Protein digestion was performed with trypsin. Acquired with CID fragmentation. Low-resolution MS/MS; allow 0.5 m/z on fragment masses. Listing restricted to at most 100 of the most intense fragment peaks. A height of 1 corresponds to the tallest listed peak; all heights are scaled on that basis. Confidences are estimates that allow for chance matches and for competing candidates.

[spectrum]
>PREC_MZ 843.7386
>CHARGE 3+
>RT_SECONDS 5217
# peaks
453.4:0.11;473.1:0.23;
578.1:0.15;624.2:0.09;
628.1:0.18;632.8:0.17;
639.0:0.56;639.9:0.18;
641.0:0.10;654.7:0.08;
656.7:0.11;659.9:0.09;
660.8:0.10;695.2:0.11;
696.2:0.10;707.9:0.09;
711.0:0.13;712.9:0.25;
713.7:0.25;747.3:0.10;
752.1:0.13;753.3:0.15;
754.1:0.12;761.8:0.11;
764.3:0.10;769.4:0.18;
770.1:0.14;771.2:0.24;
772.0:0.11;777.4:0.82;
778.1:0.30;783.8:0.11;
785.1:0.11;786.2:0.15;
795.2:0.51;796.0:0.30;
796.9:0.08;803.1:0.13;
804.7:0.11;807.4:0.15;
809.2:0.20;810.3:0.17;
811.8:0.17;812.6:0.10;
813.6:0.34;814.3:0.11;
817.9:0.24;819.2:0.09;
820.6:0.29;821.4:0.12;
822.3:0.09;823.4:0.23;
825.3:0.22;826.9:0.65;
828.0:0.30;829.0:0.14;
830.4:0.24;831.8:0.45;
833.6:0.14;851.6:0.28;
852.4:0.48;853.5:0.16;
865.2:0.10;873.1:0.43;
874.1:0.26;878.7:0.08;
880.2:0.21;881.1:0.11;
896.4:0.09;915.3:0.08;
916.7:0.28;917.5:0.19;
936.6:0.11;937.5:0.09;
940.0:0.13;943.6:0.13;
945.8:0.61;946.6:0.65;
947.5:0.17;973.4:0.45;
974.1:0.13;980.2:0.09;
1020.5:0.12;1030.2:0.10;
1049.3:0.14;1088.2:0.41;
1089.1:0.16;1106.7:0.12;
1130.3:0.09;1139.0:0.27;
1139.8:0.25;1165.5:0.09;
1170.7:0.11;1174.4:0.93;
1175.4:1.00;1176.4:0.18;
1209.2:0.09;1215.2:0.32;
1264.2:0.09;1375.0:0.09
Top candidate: IEHTDVPLSYYTGILGMPGMTAY (prob. 70%) / IEHTDVPLSYYTGLLGMPGMTAY (prob. 25%)
The sequence fits with Ile and with Leu.
Observed mass: 2528.194 Da
Assignments (best match): 639.0 (y6), 695.2 (b6), 659.9 (b11++), 795.2 (b14++), 852.4 (b15++), 945.8 (b17++), 1139.0 (b21++), 1174.4 (b22++), 639.9 (y6 iso1)